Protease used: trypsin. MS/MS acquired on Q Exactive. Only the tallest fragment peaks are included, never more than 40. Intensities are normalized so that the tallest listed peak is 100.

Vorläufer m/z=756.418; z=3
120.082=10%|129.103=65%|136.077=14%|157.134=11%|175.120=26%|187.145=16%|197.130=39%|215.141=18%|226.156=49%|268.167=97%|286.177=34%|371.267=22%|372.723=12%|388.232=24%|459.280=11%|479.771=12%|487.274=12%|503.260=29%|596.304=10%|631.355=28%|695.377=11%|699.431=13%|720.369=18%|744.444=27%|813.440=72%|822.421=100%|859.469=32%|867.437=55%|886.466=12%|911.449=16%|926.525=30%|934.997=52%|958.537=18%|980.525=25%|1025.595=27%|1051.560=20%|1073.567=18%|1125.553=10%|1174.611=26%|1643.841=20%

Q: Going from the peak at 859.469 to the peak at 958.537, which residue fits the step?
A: The peaks are 99.068 apart, matching valine (V) with residue mass 99.068.

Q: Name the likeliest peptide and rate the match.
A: LTAIPKPEGSVTDVDLKDVNR
How sure: confident
Close rivals: none in contention

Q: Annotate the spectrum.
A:
822.421 → y15^2+
268.167 → b3-H2O
934.997 → y17^2+
226.156 → internal PK
197.130 → b2-H2O
286.177 → b3
859.469 → y7
503.260 → y4
631.355 → y5
744.444 → y6
1174.611 → y10
175.120 → y1
388.232 → y3
1643.841 → y15
1073.567 → y9
958.537 → y8
215.141 → b2
187.145 → a2
479.771 → y8^2+
372.723 → y6^2+
886.466 → y16^2+
596.304 → internal PKPEGS

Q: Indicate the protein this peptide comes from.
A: Probable desiccation-related protein LEA14 (LEA14, O03983), residues 16 to 36.